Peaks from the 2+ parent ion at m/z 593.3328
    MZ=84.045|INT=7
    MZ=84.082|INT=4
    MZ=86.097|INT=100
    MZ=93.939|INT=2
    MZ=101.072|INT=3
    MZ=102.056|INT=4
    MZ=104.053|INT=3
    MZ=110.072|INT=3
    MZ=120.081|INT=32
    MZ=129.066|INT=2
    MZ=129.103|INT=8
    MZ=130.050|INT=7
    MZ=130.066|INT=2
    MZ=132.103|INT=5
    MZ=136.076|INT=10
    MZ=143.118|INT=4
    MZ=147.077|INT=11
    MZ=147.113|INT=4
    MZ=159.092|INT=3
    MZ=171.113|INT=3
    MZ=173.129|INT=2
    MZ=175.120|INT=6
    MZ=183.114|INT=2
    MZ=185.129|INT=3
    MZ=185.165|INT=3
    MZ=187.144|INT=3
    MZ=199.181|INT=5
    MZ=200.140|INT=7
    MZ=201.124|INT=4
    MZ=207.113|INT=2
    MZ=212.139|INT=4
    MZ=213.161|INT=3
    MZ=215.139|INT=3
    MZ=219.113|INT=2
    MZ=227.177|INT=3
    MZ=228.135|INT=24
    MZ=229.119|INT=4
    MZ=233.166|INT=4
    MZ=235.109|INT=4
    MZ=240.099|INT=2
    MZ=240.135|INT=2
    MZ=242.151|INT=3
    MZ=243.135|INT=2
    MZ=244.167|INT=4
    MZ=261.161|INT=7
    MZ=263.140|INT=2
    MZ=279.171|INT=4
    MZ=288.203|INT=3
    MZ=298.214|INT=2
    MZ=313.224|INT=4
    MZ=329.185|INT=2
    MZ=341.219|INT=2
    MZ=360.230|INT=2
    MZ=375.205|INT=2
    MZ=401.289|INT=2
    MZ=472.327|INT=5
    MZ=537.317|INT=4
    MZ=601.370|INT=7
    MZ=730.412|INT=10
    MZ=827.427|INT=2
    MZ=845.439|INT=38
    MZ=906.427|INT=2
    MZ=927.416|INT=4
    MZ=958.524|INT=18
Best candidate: GGIIDEEALLR
Match probability: 0.99
Elemental formula: C51H88N14O18; Error: +9.2 ppm; Explained intensity: 60%; Backbone bonds with an ion: 8 of 10; Protein match: D-3-phosphoglycerate dehydrogenase (NEMVEDRAFT_v1g170150, A7SFV8); Position in protein: 237-247; Order not fixed by the main ion series: G1-I3
Ions assigned:
    MZ=84.045|INT=7 "imm E-18"
    MZ=84.082|INT=4 "?"
    MZ=86.097|INT=100 "imm L/I"
    MZ=93.939|INT=2 "?"
    MZ=101.072|INT=3 "?"
    MZ=102.056|INT=4 "imm E"
    MZ=104.053|INT=3 "?"
    MZ=110.072|INT=3 "?"
    MZ=120.081|INT=32 "?"
    MZ=129.066|INT=2 "?"
    MZ=129.103|INT=8 "?"
    MZ=130.050|INT=7 "?"
    MZ=130.066|INT=2 "?"
    MZ=132.103|INT=5 "?"
    MZ=136.076|INT=10 "?"
    MZ=143.118|INT=4 "GI-28 internal"
    MZ=147.077|INT=11 "?"
    MZ=147.113|INT=4 "?"
    MZ=159.092|INT=3 "?"
    MZ=171.113|INT=3 "GI internal"
    MZ=173.129|INT=2 "?"
    MZ=175.120|INT=6 "y1"
    MZ=183.114|INT=2 "?"
    MZ=185.129|INT=3 "AL internal"
    MZ=185.165|INT=3 "?"
    MZ=187.144|INT=3 "?"
    MZ=199.181|INT=5 "II-28 internal"
    MZ=200.140|INT=7 "a3"
    MZ=201.124|INT=4 "ID-28 internal"
    MZ=207.113|INT=2 "?"
    MZ=212.139|INT=4 "?"
    MZ=213.161|INT=3 "?"
    MZ=215.139|INT=3 "?"
    MZ=219.113|INT=2 "?"
    MZ=227.177|INT=3 "II internal"
    MZ=228.135|INT=24 "b3"
    MZ=229.119|INT=4 "ID internal"
    MZ=233.166|INT=4 "?"
    MZ=235.109|INT=4 "?"
    MZ=240.099|INT=2 "?"
    MZ=240.135|INT=2 "?"
    MZ=242.151|INT=3 "?"
    MZ=243.135|INT=2 "?"
    MZ=244.167|INT=4 "?"
    MZ=261.161|INT=7 "?"
    MZ=263.140|INT=2 "?"
    MZ=279.171|INT=4 "?"
    MZ=288.203|INT=3 "y2"
    MZ=298.214|INT=2 "ALL internal"
    MZ=313.224|INT=4 "a4"
    MZ=329.185|INT=2 "?"
    MZ=341.219|INT=2 "b4"
    MZ=360.230|INT=2 "?"
    MZ=375.205|INT=2 "?"
    MZ=401.289|INT=2 "y3"
    MZ=472.327|INT=5 "y4"
    MZ=537.317|INT=4 "?"
    MZ=601.370|INT=7 "y5"
    MZ=730.412|INT=10 "y6"
    MZ=827.427|INT=2 "y7-18"
    MZ=845.439|INT=38 "y7"
    MZ=906.427|INT=2 "?"
    MZ=927.416|INT=4 "?"
    MZ=958.524|INT=18 "y8"

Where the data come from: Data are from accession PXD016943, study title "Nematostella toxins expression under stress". Sample origin: Nematostella vectensis. The study asks how abiotic stress affects venom (toxin) production in the sea anemone Nematostella vectensis from populations along a latitudinal cline. For proteomics, female polyps from a Massachusetts and a North Carolina population were exposed to a combined stress (heat, salinity, UV) or kept at control conditions, and their proteomes were compared by label-free quantification, with control and stress samples run in pairs and technical triplicates. Sample details: material: whole polyps (3 females pooled); strain: North Carolina population; treatment: control (20 °C, normal conditions). Proteolysis was carried out with trypsin. Spectra were recorded on Q Exactive using HCD fragmentation.